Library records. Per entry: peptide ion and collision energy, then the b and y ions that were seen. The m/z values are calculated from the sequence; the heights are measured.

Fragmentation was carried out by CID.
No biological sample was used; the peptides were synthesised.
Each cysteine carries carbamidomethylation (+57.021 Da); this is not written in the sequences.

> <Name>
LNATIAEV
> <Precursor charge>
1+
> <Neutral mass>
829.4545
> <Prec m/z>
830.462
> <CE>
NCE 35
mz RelativeIntensity Ion
299.171 0.04 b3
318.166 0.01 y3
400.219 0.09 b4
431.250 0.06 y4
513.303 0.54 b5
532.298 0.07 y5
584.340 0.27 b6
603.335 0.09 y6
713.383 1.00 b7
717.378 0.02 y7

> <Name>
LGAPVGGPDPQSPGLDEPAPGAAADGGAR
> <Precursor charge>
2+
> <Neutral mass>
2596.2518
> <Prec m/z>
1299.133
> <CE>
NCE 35
mz RelativeIntensity Ion
360.199 0.02 y4
438.271 0.02 b5
475.226 0.03 y5
495.293 0.03 b6
546.263 0.05 y6
552.314 0.05 b7
617.300 0.06 y7
688.337 0.02 y8
745.359 0.02 y9
764.394 0.40 b9
842.411 0.63 y10
913.449 0.04 y11
917.440 0.07 y20(2+)
989.505 0.13 b11
1010.501 0.57 y12
1023.480 0.06 y22(2+)
1076.537 0.26 b12
1139.544 0.45 y13
1173.590 0.02 b13
1214.080 0.09 y27(2+)
1230.611 0.02 b14
1254.571 0.15 y14
1343.695 0.08 b15
1367.655 0.04 y15
1424.676 0.09 y16
1458.722 0.28 b16
1521.729 0.88 y17
1587.765 0.20 b17
1608.761 0.31 y18
1755.855 0.26 b19
1833.873 1.00 y20
1980.966 0.04 b22

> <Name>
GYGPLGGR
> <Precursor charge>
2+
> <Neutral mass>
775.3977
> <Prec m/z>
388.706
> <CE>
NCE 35
mz RelativeIntensity Ion
175.119 0.03 y1
201.627 0.02 y4(2+)
221.092 0.27 b2
232.140 0.03 y2
250.153 0.21 y5(2+)
278.114 0.52 b3
289.162 0.19 y3
360.195 0.04 y7(2+)
375.166 0.01 b4
402.246 0.05 y4
488.250 0.10 b5
499.299 0.22 y5
545.272 0.02 b6
556.320 1.00 y6
602.293 0.01 b7

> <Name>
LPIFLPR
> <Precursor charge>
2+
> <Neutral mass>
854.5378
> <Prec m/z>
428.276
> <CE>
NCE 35
mz RelativeIntensity Ion
211.144 0.15 b2
272.172 0.03 y2
323.208 0.09 y5(2+)
324.228 0.06 b3
371.734 1.00 y6(2+)
385.256 0.11 y3
471.297 0.04 b4
532.324 0.30 y4
584.381 0.02 b5
645.408 0.29 y5
742.461 0.05 y6

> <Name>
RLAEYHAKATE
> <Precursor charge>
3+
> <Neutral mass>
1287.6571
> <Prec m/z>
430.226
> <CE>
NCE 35
mz RelativeIntensity Ion
135.600 0.05 b2(2+)
148.060 0.15 y1
249.108 0.07 y2
270.192 0.01 b2
320.145 0.11 y3
328.672 0.37 y6(2+)
341.230 0.11 b3
385.701 0.45 b6(2+)
410.203 0.96 y7(2+)
421.219 0.12 b7(2+)
448.240 0.08 y4
470.272 1.00 b4
485.267 0.11 b8(2+)
510.243 0.01 y9(2+)
519.277 0.54 y5
520.785 0.27 b9(2+)
566.785 0.03 y10(2+)
571.309 0.63 b10(2+)
633.336 0.39 b5
656.336 0.10 y6
770.394 0.03 b6
841.432 0.03 b7

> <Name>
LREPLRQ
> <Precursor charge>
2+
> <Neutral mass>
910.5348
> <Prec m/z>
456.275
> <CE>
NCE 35
mz RelativeIntensity Ion
147.076 0.06 y1
270.192 0.17 b2
303.178 0.03 y2
383.240 1.00 b6(2+)
399.235 0.40 b3
416.262 0.02 y3
496.288 0.08 b4
513.314 0.62 y4
609.372 0.25 b5
642.357 0.38 y5
765.473 0.03 b6

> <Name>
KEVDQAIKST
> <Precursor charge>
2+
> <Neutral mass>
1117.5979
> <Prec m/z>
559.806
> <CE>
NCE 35
mz RelativeIntensity Ion
207.098 0.07 y2
258.145 0.04 b2
335.193 0.28 y3
336.172 0.04 b6(2+)
357.213 0.07 b3
448.277 0.08 y4
456.761 0.06 b8(2+)
472.240 0.50 b4
500.277 0.68 b9(2+)
519.314 0.11 y5
600.299 0.05 b5
647.372 0.27 y6
671.336 0.15 b6
762.399 0.09 y7
784.420 1.00 b7
861.468 0.14 y8
912.515 0.45 b8
990.510 0.21 y9

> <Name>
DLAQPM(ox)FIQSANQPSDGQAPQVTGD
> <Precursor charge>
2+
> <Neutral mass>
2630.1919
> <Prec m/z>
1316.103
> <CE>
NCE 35
mz RelativeIntensity Ion
428.214 0.02 b4
616.294 0.26 y6
687.331 0.10 y7
819.371 0.02 b7
872.411 0.04 y9
932.455 0.12 b8
987.438 0.02 y10
1060.513 0.12 b9
1147.545 0.04 b10
1171.523 1.00 y12
1218.582 0.10 b11
1299.581 0.04 y13
1332.625 0.05 b12
1413.624 0.12 y14
1460.684 0.58 b13
1484.661 0.04 y15
1571.693 0.12 y16
1644.769 0.02 b15
1699.752 0.10 y17
1759.796 0.03 b16
1812.836 0.02 y18
1944.876 0.07 b18

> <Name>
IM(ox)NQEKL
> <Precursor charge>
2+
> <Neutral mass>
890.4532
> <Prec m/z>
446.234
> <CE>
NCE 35
mz RelativeIntensity Ion
132.102 0.05 y1
260.197 0.17 y2
261.127 0.24 b2
316.174 0.07 y5(2+)
375.170 0.20 b3
380.687 0.88 b6(2+)
389.239 0.56 y3
503.228 0.10 b4
517.298 0.31 y4
631.341 1.00 y5
632.271 0.80 b5
760.366 0.24 b6
778.376 0.24 y6

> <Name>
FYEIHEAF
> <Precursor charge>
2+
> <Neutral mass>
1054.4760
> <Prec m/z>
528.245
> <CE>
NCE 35
mz RelativeIntensity Ion
166.086 0.14 y1
237.123 0.02 y2
311.139 0.32 b2
345.666 0.02 b5(2+)
366.166 0.02 y3
410.187 0.04 b6(2+)
440.182 0.13 b3
445.706 0.14 b7(2+)
454.711 0.06 y7(2+)
503.225 0.16 y4
553.266 0.04 b4
616.309 0.21 y5
690.325 0.06 b5
745.352 1.00 y6
819.367 0.08 b6
890.404 0.57 b7
908.415 0.11 y7